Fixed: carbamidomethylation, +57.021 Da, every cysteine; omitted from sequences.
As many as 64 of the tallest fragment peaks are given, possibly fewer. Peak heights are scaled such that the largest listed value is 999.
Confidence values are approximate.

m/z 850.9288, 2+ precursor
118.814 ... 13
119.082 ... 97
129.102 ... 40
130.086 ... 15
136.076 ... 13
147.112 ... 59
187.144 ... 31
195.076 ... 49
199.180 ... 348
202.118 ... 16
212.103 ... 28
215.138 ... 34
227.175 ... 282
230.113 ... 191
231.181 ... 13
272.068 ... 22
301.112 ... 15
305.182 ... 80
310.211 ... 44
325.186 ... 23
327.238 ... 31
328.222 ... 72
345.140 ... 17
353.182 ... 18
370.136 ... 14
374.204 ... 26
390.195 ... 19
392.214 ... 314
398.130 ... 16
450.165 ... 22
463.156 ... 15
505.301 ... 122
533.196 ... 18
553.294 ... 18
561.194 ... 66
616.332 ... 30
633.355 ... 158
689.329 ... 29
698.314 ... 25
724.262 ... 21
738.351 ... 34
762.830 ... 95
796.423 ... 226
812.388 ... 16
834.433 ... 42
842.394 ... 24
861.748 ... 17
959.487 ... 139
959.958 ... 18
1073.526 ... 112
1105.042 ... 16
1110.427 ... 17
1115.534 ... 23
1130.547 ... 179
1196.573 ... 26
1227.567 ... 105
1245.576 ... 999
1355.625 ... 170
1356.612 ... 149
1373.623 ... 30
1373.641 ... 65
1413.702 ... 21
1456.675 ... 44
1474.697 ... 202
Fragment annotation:
  147.112 y1 +K
  305.182 y3 +GT
  392.214 y4 +S
  505.301 y5 +I
  633.355 y6 +Q
  796.423 y7 +Y
  959.487 y8 +Y
  1073.526 y9 +N
  1130.547 y10 +G
  1245.576 y11 +N[Deamidated]
  1373.641 y12 +Q
  1474.697 y13 +T
  227.175 b2 +IL
  328.222 b3 +T
  1196.573 b10
  129.102 y1-H2O
  130.086 y1-NH3
  374.204 y4-H2O
  616.332 y6-NH3
  390.195 y7-NH3++
  1227.567 y11-H2O
  1355.625 y12-H2O
  1356.612 y12-NH3
  1456.675 y13-H2O
  310.211 b3-H2O
  553.294 b5-H2O
  199.180 a2
  187.144 int LT-CO
  202.118 int TQ-CO
  212.103 int TQ-H2O
  215.138 int LT
  230.113 int TQ
  301.112 int QN[Deamidated]G
  345.140 int TQN[Deamidated]
  450.165 int N[Deamidated]GNY
  136.076 imm Y
ID: ILTQN[Deamidated]GNYYQISGTK (99%)
PTMs: deamidation on N5
Elemental formula: C75H117N19O26
Mass error: +0.8 ppm
Explained intensity: 84%
Backbone bonds with an ion: 12 of 14
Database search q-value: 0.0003
Protein's organism: Flavobacterium johnsoniae

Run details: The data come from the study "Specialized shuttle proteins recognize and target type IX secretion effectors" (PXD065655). The sample was prepared from Flavobacterium johnsoniae. Protein cleavage by trypsin. Mass spectrometer used: Q Exactive Plus. The peak lists were processed by MaxQuant, which moves fragments of known charge to their 1+ m/z.